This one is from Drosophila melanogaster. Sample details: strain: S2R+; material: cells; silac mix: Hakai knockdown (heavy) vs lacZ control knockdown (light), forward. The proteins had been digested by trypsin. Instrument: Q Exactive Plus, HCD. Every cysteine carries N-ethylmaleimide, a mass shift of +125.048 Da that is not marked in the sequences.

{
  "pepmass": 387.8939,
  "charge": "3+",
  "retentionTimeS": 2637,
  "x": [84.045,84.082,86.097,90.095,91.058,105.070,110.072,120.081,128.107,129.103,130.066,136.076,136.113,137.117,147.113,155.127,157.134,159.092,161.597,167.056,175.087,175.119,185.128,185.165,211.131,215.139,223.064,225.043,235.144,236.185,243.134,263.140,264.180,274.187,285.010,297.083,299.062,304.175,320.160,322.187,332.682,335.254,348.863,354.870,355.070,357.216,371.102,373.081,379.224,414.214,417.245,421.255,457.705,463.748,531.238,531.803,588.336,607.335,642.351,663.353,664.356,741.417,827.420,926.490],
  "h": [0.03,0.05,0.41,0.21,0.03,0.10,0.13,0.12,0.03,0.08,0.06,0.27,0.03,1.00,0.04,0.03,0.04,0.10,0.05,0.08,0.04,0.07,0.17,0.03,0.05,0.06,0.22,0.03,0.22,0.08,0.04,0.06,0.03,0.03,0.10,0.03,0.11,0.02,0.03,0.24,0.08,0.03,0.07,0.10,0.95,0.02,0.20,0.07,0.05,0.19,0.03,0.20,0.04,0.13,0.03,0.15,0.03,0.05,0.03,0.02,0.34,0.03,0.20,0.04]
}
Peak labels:
- y(5), 664.356
- imm Y, 136.076
- y(2), 322.187
- y(3), 421.255
- y(6), 827.420
- y(6)^2+, 414.214
- y(1), 185.128
- y(8)^2+, 531.803
- imm H, 110.072
- y(7)^2+, 463.748
- imm W, 159.092
- y(8)^3+, 354.870
- b(2), 236.185
- y(5)^2+, 332.682
- y(4), 607.335
- y(2)^2+, 161.597
- y(3)^2+, 211.131
- y(7), 926.490
- b(6), 741.417
- b(3), 335.254
- internal VYG, 320.160
- y(2)-H2O, 304.175
Rank 1: VK[Label:13C(6)15N(2)]VYGWVHR[Label:13C(6)15N(4)] (near certain, 99%)
Mods: a heavy SILAC label on K2 and a heavy SILAC label on R9 | Chemical formula: C43[13C]12H82N10[15N]6O11 | Theoretical neutral mass: 1160.6574 Da | Error: +2.2 ppm | Backbone bonds with an ion: 8 of 8 | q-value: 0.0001 | Protein match: Asparagine--tRNA ligase, cytoplasmic (AsnRS, Q9V434) | Location: 138-146 | Measured neutral mass: 1160.660 Da